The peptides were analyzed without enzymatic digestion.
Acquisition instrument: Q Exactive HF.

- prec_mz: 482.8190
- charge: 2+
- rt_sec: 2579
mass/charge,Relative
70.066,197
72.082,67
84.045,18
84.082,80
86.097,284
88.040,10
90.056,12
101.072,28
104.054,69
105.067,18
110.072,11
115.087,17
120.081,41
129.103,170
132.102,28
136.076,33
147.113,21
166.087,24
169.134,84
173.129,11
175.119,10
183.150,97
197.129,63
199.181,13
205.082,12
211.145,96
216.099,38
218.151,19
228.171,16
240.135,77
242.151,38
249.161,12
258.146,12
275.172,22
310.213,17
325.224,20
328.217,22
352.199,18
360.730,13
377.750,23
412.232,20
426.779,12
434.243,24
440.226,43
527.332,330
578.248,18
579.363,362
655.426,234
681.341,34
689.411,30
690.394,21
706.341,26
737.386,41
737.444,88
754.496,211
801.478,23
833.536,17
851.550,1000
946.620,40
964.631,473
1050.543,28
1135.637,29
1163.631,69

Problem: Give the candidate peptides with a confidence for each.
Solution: LPVKPRAAL (98%)

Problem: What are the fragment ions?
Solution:
851.550,y8
964.631,p
527.332,y5
86.097,imm. L/I
655.426,y6
754.496,y7
70.066,imm. P
183.150,a2
211.145,b2
169.134,int PV-CO
84.082,imm. K-NH3
72.082,imm. V
197.129,int PV
132.102,y1
377.750,y7++
328.217,y6++
325.224,int PVK
310.213,b3
833.536,b8
228.171,int VK

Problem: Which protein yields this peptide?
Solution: Ras association domain-containing protein 7 (RASSF7, Q02833), residues 112 to 120.

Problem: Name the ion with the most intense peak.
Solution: Peak at m/z 851.550, assigned y8: the last 8 residues (PVKPRAAL), charge 1+.